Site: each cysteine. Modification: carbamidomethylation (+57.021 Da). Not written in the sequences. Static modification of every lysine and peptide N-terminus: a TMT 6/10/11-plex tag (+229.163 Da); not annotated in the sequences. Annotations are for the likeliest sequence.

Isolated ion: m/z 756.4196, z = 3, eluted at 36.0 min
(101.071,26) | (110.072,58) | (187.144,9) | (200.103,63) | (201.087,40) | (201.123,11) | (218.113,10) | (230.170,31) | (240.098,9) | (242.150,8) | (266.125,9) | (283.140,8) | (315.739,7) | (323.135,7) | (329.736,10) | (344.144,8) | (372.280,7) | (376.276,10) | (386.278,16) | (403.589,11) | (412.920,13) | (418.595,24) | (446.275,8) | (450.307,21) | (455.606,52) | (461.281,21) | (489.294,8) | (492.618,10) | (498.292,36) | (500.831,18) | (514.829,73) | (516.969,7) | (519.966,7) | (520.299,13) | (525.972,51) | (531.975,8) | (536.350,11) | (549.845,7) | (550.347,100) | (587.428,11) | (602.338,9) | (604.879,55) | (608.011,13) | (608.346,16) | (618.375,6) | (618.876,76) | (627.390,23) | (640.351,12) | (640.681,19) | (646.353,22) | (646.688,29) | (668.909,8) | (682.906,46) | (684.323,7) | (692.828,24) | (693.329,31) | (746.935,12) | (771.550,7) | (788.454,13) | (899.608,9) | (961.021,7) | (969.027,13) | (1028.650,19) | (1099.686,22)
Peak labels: 218.113 y2 | 587.428 b1 | 329.736 b2++ | 771.550 b3 | 386.278 b3++ | 899.608 b4 | 450.307 b4++ | 1028.650 b5 | 514.829 b5++ | 1099.686 b6 | 550.347 b6++ | 618.876 b7++ | 682.906 b8++ | 746.935 b9++ | 969.027 b13++ | 200.103 y2-H2O | 201.087 y2-NH3 | 788.454 b10-H2O++ | 242.150 LQ internal | 266.125 HQ internal | 344.144 LDD internal | 101.071 Imm-Q | 110.072 Imm-H | 230.170 cleaved tag
Assignment: KALQEAHQQTLDDLQA
Confidence: 99%
PTMs: only the fixed ones
Precursor mass error: +2.1 ppm
Matched intensity: 52%
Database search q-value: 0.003
Specificity: one end was not made by the enzyme
Residues the ladder does not order: T10-D13, Q15-A16

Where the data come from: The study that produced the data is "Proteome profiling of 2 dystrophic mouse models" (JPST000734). Taxon: Mus musculus. Proteolysis: trypsin. MS instrument: Q Exactive | fragmentation: HCD.